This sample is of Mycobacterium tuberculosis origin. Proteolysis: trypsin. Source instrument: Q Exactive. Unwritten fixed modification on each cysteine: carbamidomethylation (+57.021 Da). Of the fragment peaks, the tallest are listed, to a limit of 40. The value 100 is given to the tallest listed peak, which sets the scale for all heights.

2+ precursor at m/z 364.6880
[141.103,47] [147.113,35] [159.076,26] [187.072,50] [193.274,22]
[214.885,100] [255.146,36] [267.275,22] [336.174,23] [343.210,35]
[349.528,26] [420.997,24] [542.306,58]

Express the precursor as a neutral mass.
By the relation M = (m/z − 1.00728) × 2, M is 727.361 Da.

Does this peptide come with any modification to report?
The answer is no.

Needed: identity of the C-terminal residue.
It is arginine (R).

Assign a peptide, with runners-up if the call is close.
GEAQAPR
Reliability: 98%

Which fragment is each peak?
159.076 is a2 | 187.072 is b2 | 255.146 is y2-NH3 | 336.174 is y6 2+ | 343.210 is y3 | 542.306 is y5

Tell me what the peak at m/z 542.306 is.
The signal at m/z 542.306 is annotated y5: the last 5 residues (AQAPR), charge 1+.

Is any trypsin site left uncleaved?
Missed sites: 0.